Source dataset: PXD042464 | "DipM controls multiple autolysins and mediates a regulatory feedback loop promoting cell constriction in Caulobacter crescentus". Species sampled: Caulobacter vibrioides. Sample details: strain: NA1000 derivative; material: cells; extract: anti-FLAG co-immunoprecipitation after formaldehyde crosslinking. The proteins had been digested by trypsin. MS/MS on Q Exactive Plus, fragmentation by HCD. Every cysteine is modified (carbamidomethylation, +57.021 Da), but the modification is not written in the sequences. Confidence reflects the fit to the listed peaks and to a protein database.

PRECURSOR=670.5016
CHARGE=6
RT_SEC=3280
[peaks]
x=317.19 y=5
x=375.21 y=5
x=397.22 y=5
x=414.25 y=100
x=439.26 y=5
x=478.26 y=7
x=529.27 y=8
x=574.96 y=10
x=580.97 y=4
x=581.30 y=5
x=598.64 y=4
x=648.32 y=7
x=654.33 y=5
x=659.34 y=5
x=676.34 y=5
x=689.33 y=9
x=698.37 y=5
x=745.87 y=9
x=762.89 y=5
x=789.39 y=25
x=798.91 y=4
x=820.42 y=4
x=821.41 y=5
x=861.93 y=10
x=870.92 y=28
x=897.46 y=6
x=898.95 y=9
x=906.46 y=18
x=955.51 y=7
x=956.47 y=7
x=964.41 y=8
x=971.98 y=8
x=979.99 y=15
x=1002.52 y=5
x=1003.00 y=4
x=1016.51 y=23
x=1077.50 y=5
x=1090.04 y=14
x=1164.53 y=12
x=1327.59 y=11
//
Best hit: GYPLLDHHFTPRPGAAETAFVYSISRQESNFDPAAR
Confidence: high, 90%
Mods: none; Molecular formula: C181H265N51O54; Bond coverage: 12 of 35; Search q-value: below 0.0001; From protein: Soluble lytic murein transglycosylase SdpA (sdpA, A0A0H3C7P1); Organism: Caulobacter vibrioides
Fragment ions: y3 = 317.19 | y4-NH3 = 397.22 | y4 = 414.25 | int. PLLD = 439.26 | y5 = 529.27 | b18+++ = 654.33 | b6 = 659.34 | y6 = 676.34 | y12++ = 689.33 | y13++ = 745.87 | y14++ = 789.39 | b15-H2O++ = 821.41 | y15++ = 870.92 | b18-H2O++ = 971.98 | b19++ = 1016.51 | b20++ = 1090.04